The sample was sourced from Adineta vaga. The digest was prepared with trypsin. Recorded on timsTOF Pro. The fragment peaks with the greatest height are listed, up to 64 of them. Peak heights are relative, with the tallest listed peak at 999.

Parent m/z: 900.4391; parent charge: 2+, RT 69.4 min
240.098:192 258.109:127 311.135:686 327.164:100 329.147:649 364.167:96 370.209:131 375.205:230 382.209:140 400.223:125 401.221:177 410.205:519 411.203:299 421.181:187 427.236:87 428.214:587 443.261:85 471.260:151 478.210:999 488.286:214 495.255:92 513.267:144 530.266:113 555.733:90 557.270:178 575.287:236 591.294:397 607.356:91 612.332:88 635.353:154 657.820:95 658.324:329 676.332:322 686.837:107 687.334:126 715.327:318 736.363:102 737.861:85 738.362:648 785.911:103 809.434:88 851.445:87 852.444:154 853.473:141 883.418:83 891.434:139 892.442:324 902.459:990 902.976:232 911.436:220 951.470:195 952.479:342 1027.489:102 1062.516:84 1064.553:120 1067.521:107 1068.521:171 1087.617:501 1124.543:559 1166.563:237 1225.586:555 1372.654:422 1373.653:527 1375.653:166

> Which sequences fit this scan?
EQAVFTGDTLFIGGC[+57.0215]GK
Estimated confidence: 0.99

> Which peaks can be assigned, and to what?
240.098 → b2-H2O
258.109 → b2
311.135 → b3-H2O
329.147 → b3
364.167 → y3
375.205 → internal FIGG
410.205 → b4-H2O
421.181 → y4
428.214 → b4
478.210 → y5
557.270 → b5-H2O
575.287 → b5
591.294 → y6
658.324 → b6-H2O
676.332 → b6
686.837 → y13^2
687.334 → y13^2 M+1
736.363 → y14^2
738.362 → y7
851.445 → y8
891.434 → p-H2O^2
1062.516 → b10
1067.521 → y10
1124.543 → y11
1225.586 → y12
1372.654 → y13
1373.653 → y13 M+1

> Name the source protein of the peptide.
hydroxyacylglutathione hydrolase (EDS130_LOCUS1037, A0A813N459, Adineta ricciae), residues 172 to 188; number of other genes with the same peptide: 8.

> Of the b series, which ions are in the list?
b2, b3, b4, b5, b6 and b10.